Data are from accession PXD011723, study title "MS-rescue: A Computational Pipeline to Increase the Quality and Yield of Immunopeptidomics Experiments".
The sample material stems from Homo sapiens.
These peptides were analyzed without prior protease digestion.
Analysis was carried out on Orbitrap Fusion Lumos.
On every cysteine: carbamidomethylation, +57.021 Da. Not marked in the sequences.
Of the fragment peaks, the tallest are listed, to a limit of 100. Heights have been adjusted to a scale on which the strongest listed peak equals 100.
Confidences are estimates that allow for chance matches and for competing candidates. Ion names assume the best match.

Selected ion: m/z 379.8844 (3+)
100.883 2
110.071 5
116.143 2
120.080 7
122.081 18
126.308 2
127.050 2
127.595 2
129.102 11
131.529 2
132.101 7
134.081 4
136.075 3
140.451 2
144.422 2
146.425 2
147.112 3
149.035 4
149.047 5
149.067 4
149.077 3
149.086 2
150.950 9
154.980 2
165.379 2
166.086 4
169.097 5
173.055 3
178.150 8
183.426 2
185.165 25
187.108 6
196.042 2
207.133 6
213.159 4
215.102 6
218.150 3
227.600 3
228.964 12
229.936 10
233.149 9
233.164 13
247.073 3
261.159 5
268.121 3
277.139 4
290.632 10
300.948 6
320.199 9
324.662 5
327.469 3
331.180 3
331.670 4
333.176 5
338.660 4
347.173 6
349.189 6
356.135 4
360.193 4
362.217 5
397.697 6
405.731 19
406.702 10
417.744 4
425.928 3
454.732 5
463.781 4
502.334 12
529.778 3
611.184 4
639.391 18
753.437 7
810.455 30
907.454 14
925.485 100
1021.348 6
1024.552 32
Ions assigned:
y1 +L 132.10
y2 +T 233.15
y4 +RL 502.33
y5 +H 639.39
y5++ 320.20
y6 +N 753.44
y7 +G 810.46
y7++ 405.73
y8 +D 925.49
y9 +V 1024.55
b2 +IV 213.16
y8-NH3++ 454.73
a2 185.17
DG internal 173.06
VD-CO internal 187.11
VD internal 215.10
Imm-H 110.07
Best hit: IVDGNHRLTL
Confidence in the match: 0.99
Modified residues: none
Elemental formula: C49H84N16O15
Theoretical neutral mass: 1136.6302 Da
Mass error: +1.0 ppm
Explained intensity: 50%
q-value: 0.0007
Precursor neutral mass: 1136.631 Da
Order not shown by the fragments: R7-L8